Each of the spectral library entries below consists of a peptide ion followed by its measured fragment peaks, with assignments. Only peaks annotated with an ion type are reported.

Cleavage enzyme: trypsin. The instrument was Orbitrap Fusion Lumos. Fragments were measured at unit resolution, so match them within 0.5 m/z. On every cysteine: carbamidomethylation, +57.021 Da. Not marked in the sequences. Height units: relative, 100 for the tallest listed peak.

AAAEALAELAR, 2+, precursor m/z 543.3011
{175.1, 4} y1
{214.1, 13} b3
{246.3, 4} y2
{325.1, 4} b4-H2O
{343.2, 16} b4
{359.3, 9} y3
{396.2, 6} b5-H2O
{414.2, 12} b5
{488.3, 22} y4
{509.3, 3} b6-H2O
{527.3, 7} b6
{559.3, 81} y5
{598.4, 4} b7
{672.4, 80} y6
{727.5, 6} b8
{743.5, 100} y7
{854.5, 10} y8-H2O
{872.5, 62} y8
{943.6, 52} y9
{997.6, 7} y10-NH3
{1014.6, 7} y10
Match confidence: 99%

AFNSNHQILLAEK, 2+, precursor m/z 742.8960
{191.1, 17} a2
{258.2, 23} y2-H2O
{276.2, 23} y2
{347.2, 42} y3
{460.4, 38} y4
{476.3, 14} y8++
{513.5, 17} b9++
{573.4, 28} y5
{577.1, 23} y10++
{634.1, 58} y11++
{643.4, 20} a6
{671.4, 38} b6
{672.4, 18} b6 isotope
{686.5, 24} y6
{707.6, 32} y12++
{734.3, 73} precursor-H2O++
{782.4, 20} b7-NH3
{797.6, 16} y7-NH3
{799.4, 55} b7
{814.5, 34} y7
{884.5, 15} a8
{895.5, 22} b8-NH3
{912.5, 82} b8
{951.6, 43} y8
{1008.6, 16} b9-NH3
{1025.5, 100} b9
{1065.7, 25} y9
{1120.7, 22} b10-H2O
{1138.7, 56} b10
{1152.7, 41} y10
{1192.6, 15} b11-NH3
{1209.7, 48} b11
{1266.8, 34} y11
{1338.8, 34} b12
Match confidence: 99%

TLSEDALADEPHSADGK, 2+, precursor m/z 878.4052
{187.1, 28} a2 or y2-NH3
{204.2, 5} y2
{215.2, 12} b2
{284.3, 4} b3-H2O
{319.2, 4} y3
{390.3, 5} y4
{403.2, 10} a4
{413.3, 6} b4-H2O
{477.2, 17} y5
{528.3, 8} b5-H2O
{546.3, 6} b5
{599.3, 20} b6-H2O
{614.4, 11} y6
{617.3, 8} b6
{663.3, 5} y13++
{693.4, 13} y7-H2O
{702.4, 4} a7
{711.4, 73} y7
{712.3, 6} y7 isotope
{730.5, 4} b7
{822.4, 19} y8-H2O
{840.4, 27} y8
{955.5, 46} y9
{1008.5, 17} y10-H2O
{1026.5, 100} y10
{1121.5, 8} y11-H2O
{1139.6, 55} y11
{1210.6, 31} y12
{1251.6, 4} a12
{1307.7, 7} y13-H2O
{1325.6, 34} y13
{1338.6, 7} a13
{1436.8, 5} y14-H2O
{1454.7, 12} y14
{1523.8, 8} y15-H2O
{1541.8, 41} y15
{1552.8, 8} b15
Match confidence: 99%